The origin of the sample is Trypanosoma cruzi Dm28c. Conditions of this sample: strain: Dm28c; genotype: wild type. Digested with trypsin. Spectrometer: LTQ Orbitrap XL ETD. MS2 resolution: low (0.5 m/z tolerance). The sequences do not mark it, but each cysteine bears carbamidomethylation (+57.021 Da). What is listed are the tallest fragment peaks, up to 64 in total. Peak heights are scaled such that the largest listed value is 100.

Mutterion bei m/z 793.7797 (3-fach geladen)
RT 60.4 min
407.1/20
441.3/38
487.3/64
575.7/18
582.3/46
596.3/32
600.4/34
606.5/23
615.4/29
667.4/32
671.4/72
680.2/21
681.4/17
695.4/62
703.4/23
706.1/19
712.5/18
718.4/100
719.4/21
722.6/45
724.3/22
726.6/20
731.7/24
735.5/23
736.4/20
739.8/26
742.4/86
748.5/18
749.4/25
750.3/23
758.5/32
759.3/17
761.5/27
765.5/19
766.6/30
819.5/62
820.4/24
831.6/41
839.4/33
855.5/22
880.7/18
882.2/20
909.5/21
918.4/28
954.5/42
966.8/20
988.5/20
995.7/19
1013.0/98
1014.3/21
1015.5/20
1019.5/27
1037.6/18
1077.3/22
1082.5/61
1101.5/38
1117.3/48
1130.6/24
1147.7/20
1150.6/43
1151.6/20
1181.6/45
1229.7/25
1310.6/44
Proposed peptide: LLQQLQANQLPLTVTGDVGTAAK [very strong, 99%]
Mods: none
Formula: C104H179N29O34
Mass error: +0.1 ppm
Bond coverage: 12 of 22
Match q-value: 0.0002
Protein's organism: Trypanosoma cruzi
Precursor neutral mass: 2378.317 Da
Interpreted peaks:
  596.3 b5
  615.4 y13^2+ or b11-H2O^2+
  718.4 y8
  719.4 y8 isotope
  722.6 b13-H2O^2+
  724.3 b6
  731.7 b13^2+
  819.5 y9
  820.4 y9 isotope
  831.6 b15^2+
  909.5 b8
  918.4 y10
  995.7 b19^2+
  1013.0 y20^2+
  1019.5 y11 or b9-H2O
  1037.6 b9
  1077.3 y21^2+
  1117.3 b22^2+
  1150.6 b10
  1151.6 b10 isotope
  1229.7 y13